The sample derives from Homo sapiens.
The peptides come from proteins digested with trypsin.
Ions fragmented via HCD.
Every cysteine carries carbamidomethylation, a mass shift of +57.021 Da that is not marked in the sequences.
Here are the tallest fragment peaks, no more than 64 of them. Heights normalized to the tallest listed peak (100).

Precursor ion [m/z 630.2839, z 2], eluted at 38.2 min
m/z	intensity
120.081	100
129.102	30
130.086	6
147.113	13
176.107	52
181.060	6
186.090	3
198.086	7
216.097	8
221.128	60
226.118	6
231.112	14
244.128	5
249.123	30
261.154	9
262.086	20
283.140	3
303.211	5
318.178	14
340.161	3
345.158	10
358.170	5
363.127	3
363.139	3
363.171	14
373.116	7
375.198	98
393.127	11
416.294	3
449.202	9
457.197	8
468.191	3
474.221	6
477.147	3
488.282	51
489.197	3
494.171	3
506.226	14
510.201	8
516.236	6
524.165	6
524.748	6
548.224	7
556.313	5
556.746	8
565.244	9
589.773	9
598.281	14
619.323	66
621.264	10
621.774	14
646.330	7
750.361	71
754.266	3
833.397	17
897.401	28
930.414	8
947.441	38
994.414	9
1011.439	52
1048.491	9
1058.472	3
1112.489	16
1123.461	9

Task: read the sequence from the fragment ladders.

The neutral mass of the precursor (m/z 630.2839, 2+) is 1258.553 Da.

y ions in order from the C-terminus, measured from water plus a proton (19.018):
y1 147.113: +128.095 = K
y2 261.154: +114.041 = N
y3 318.178: +57.024 = G
y4 375.198: +57.020 = G
y5 488.282: +113.084 = L/I
y6 619.323: +131.041 = M
y7 750.361: +131.038 = M
y8 897.401: +147.040 = M(+15.99)
y9 1011.439: +114.038 = N
y10 1112.489: +101.050 = T
Interval from the last y ion to the full peptide (MH+): 147.07 = F

b ladder (N-terminus first), start = proton (1.007):
b2 249.123: +248.116 = a gap that fits F + T (order open)
b4 510.201: +261.078 = a gap that fits C(+57.02) + T, or M(+15.99) + N (order open)

The peptide FTNM(+15.99)MMIGGNK is the match, with a theoretical mass of 1258.551 Da. The masses do not tell L from I, so that choice is not read from the ladders.

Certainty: confident, 99%
Peak labels:
120.081: imm F
129.102: y1-H2O
130.086: y1-NH3
147.113: y1
198.086: internal-TN-H2O
216.097: internal-TN
221.128: a2
231.112: b2-H2O
244.128: y2-NH3
249.123: b2
261.154: y2
262.086: internal-NM(+15.99)
318.178: y3
345.158: b3-H2O
358.170: y4-NH3
375.198: y4
393.127: internal-NM(+15.99)M
449.202: y8++
488.282: y5
494.171: internal-TNM(+15.99)M
506.226: y9++
510.201: b4
524.165: internal-NM(+15.99)MM
524.748: y10-CH4SO++
556.746: y10++
598.281: p-CH4SO++
619.323: y6
621.774: p-NH3++
750.361: y7
754.266: b6-H2O
833.397: y8-CH4SO
897.401: y8
947.441: y9-CH4SO
994.414: y9-NH3
1011.439: y9
1048.491: y10-CH4SO
1112.489: y10